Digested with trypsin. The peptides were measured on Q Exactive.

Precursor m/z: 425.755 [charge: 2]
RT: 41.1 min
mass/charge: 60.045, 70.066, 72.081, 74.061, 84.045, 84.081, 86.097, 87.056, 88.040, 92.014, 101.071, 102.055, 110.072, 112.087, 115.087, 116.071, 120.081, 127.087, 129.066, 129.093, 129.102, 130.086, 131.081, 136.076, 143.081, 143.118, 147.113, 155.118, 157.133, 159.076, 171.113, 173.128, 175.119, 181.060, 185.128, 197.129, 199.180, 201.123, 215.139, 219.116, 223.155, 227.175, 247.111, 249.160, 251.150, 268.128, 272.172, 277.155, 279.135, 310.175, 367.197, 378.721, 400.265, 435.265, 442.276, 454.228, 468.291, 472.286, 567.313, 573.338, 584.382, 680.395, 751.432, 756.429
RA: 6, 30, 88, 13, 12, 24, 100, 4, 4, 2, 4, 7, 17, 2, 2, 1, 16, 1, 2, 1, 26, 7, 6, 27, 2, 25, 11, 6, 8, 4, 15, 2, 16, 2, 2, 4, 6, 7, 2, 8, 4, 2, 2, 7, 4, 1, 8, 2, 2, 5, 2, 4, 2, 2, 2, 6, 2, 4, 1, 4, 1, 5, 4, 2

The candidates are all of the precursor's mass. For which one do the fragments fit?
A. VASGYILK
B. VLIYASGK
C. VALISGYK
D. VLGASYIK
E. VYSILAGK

Option C. The b and y ions that match come to 4 for A, 2 for B, 8 for C, 2 for D and 2 for E.

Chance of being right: 99%
Matched peaks: 60.05 is Imm-S, 72.08 is Imm-V, 84.08 is Imm-K-NH3, 86.10 is Imm-L/I, 129.10 is y1-H2O, 130.09 is y1-NH3, 136.08 is Imm-Y, 143.12 is a2, 147.11 is y1, 157.13 is int(AL-CO), 171.11 is b2, 173.13 is int(IS-CO), 185.13 is int(AL), 199.18 is int(LI-CO), 201.12 is int(IS), 227.18 is int(LI), 310.18 is y2, 367.20 is y3, 454.23 is y4, 567.31 is y5, 680.40 is y6, 751.43 is y7